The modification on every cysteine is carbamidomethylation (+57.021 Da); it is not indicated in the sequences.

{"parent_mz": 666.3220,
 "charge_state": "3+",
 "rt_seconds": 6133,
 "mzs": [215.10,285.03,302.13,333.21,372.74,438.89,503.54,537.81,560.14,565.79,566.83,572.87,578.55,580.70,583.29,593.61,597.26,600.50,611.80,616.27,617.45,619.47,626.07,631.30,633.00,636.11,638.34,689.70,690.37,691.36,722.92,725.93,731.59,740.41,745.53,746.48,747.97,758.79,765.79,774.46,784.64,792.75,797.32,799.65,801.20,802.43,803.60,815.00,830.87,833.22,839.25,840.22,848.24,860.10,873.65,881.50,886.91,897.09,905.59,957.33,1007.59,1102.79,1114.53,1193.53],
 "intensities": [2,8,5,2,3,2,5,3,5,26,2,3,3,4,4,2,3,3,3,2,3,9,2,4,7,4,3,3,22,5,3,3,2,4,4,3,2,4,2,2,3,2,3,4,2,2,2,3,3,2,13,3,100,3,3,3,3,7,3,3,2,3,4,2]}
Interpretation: WDPYKQGFGNIATNAEGK isolated at M+1
Estimated confidence: 35%
Also possible: WDPYKQ[Deamidated]GFGNIATNAEGK - 25%; WDPYKQGFGN[Deamidated]IATNAEGK - 20%; another sequence or form - 20%
Labelled peaks for the first candidate: {"y3": 333.21, "y6": 619.47, "y8": 803.60, "y15++": 799.65, "y16++": 848.24, "y16+++": 565.79, "y17++": 905.59, "b2": 302.13, "b10": 1193.53, "b10++": 597.26, "y16-H2O++": 839.25, "y7 or b5": 690.37}

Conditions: This sample is of Bos taurus origin. Sample details: material: brain cortex; health: healthy; treatment: aged (16-24 years). Digest: trypsin. Peptides were fragmented with CID and the spectra were recorded on LTQ Orbitrap. Low-resolution MS/MS; allow 0.5 m/z on fragment masses.